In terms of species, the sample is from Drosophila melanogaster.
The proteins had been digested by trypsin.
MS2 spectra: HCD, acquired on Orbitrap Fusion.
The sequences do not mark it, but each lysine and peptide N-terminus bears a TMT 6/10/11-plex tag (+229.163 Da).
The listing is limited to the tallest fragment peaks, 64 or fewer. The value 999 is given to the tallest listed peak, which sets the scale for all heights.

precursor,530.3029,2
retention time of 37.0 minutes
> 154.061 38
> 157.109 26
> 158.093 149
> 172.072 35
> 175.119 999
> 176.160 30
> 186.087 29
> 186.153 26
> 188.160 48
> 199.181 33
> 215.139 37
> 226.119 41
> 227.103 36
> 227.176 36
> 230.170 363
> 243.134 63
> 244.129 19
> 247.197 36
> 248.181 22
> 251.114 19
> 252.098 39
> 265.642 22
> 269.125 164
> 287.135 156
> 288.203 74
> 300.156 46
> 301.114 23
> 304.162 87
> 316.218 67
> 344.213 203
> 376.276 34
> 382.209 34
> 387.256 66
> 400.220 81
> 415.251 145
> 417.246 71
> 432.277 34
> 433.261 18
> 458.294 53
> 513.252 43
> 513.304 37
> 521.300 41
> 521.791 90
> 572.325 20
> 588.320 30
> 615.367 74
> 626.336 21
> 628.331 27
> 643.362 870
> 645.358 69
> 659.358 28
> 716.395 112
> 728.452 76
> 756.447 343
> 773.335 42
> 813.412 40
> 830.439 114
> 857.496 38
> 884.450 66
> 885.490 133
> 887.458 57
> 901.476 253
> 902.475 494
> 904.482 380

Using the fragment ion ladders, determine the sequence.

The precursor appears at m/z 530.3029 with charge 2+; its neutral mass is 1058.591 Da.

The y series is read from the C-terminus and starts from water plus a proton (19.018):
y1 175.119: +156.101 = R
y2 304.162: +129.043 = E
y3 417.246: +113.084 = L/I
y5 645.358: +228.112 = perhaps D + L/I, or E + V, or M + P (order unknown)
y6 716.395: +71.037 = A
Delta (MH+ - last y): 343.20 = N with the terminal +229.16

b series from the N-terminal end, starting value H+ (1.007):
b1 344.213: +343.206 = N with the terminal +229.16
b2 415.251: +71.038 = A
b4 643.362: +228.111 = perhaps D + L/I, or E + V, or M + P (order unknown)
b5 756.447: +113.085 = L/I
b6 885.490: +129.043 = E
From the final b ion to the whole peptide (MH+ minus water): 156.10 = R

From these steps alone: NA{228.111}LER. L is written for L/I.

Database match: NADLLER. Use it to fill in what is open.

The gap of 228.111 is DL, calculated 228.111.
Total: 1058.592 Da calculated, 1058.591 Da from the precursor.

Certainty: highly likely
Marked peaks: 157.109 y1-18; 158.093 y1-17; 175.119 y1; 199.181 internal LL-28; 215.139 internal LE-28; 227.176 internal LL; 230.170 cleaved tag; 243.134 internal LE; 287.135 y2-17; 300.156 internal ADL; 304.162 y2; 316.218 a1; 344.213 b1; 387.256 a2; 400.220 y3-17; 415.251 b2; 417.246 y3; 513.252 b3-17; 513.304 y4-17; 521.300 prec-18(2+); 521.791 prec-17(2+); 615.367 a4; 626.336 b4-17; 628.331 y5-17; 643.362 b4; 645.358 y5; 716.395 y6; 728.452 a5; 756.447 b5; 857.496 a6; 885.490 b6